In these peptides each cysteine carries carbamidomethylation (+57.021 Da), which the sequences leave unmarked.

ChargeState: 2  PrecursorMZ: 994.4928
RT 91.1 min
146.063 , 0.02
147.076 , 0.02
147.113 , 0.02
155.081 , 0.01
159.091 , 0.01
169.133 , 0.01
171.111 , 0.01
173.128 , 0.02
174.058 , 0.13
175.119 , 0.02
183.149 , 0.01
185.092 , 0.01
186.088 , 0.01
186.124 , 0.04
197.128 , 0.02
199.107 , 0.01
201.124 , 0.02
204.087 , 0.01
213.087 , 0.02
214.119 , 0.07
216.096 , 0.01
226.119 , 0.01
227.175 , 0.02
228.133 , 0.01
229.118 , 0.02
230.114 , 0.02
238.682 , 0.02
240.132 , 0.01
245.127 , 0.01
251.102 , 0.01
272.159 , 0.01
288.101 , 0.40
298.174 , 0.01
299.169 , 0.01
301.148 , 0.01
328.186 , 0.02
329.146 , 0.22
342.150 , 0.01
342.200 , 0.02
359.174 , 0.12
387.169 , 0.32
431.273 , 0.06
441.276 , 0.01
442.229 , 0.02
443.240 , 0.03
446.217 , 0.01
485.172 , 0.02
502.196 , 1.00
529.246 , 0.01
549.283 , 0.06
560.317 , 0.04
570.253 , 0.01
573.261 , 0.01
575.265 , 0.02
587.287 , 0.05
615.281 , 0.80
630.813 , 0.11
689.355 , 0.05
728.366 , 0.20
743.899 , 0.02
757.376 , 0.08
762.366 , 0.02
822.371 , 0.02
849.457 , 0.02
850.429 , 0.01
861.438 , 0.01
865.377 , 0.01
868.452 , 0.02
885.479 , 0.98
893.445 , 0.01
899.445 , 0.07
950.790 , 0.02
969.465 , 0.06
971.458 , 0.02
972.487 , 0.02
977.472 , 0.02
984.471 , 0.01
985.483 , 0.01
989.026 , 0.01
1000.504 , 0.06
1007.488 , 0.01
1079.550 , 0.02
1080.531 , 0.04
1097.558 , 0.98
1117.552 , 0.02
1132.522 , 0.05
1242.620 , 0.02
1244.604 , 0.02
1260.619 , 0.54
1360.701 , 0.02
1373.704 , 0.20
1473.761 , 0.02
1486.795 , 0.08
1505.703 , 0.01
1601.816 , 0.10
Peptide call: (ac)-MNVDLLYPDPVEEQRK [99%]
Modified residues: acetylation on the N-terminus; Theoretical neutral mass: 1986.9721 Da; Mass error: -0.5 ppm; Backbone bonds with an ion: 13 of 15; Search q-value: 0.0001; Precursor neutral mass: 1986.971 Da; Stretches of unproven order: P10-V11, Q14-R15
Peaks accounted for: a(1) 146.063; y(1) 147.113; internal PV-CO 169.133; b(1) 174.058; internal PD-CO 185.092; internal NV-CO 186.124; internal PV 197.128; internal DL-CO 201.124; internal PD 213.087; internal NV 214.119; internal LL 227.175; internal DL 229.118; b(2) 288.101; internal VDL 328.186; internal NVD 329.146; internal DLL 342.200; a(3) 359.174; b(3) 387.169; y(3) 431.273; internal NVDL 442.229; b(4)-NH3 485.172; b(4) 502.196; y(9)++ 549.283; y(4) 560.317; a(5) 587.287; b(5) 615.281; y(10)++ 630.813; y(5) 689.355; b(6) 728.366; y(12)++ 743.899; y(7)-NH3 868.452; y(7) 885.479; b(8)-NH3 971.458; p-H2O++ 985.483; y(8) 1000.504; y(9)-H2O 1079.550; y(9)-NH3 1080.531; y(9) 1097.558; y(10)-H2O 1242.620; y(10) 1260.619; y(11) 1373.704; y(12) 1486.795; y(13) 1601.816

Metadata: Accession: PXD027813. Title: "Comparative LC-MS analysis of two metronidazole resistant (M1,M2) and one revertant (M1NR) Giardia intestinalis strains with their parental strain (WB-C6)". Source organism: Giardia lamblia ATCC 50803. Sample details: material: trophozoite cells; medium: TYI-S-33; strain: WB-C6; genotype: parental, metronidazole sensitive. The digesting enzyme was trypsin. MS/MS on Q Exactive Plus, fragmentation by HCD.